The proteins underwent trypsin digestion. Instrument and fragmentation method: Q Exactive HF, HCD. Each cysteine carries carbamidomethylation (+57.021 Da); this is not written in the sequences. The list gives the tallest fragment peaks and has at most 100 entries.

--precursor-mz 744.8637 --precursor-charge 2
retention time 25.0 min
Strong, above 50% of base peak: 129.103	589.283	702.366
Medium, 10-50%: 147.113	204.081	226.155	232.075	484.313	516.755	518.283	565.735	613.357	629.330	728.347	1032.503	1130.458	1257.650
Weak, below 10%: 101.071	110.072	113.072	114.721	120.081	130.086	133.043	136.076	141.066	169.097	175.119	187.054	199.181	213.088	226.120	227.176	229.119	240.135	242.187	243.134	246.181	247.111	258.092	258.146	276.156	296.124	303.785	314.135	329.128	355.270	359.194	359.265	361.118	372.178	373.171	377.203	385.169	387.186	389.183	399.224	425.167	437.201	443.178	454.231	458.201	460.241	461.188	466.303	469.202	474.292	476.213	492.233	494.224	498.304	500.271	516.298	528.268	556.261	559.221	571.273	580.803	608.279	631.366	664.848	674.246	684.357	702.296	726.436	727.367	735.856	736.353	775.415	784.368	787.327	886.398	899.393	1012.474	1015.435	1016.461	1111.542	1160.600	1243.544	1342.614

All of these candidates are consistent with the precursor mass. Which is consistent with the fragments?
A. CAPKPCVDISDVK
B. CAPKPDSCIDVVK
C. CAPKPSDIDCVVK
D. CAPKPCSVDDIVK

Option D. b and y ions with a match: 14 for A, 13 for B, 13 for C and 19 for D.

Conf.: near certain, 99%
Annotation: 129.10 y1-H2O, 1032.50 y9, 204.08 a2, 147.11 y1, 232.08 b2, 629.33 y11^2+, 1130.46 b10, 1257.65 y11, 516.76 y9^2+, 565.74 b10^2+, 246.18 y2, 130.09 y1-NH3, 1243.54 b11, 474.29 y4, 674.25 int. PCSVDD, 736.35 p-NH3^2+, 133.04 a1, 580.80 y10^2+, 329.13 b3, 359.27 y3, 1160.60 y10, 775.42 y7, 1342.61 b12, 664.85 y12^2+, 1015.44 b9, 559.22 int. PCSVD, 735.86 p-H2O^2+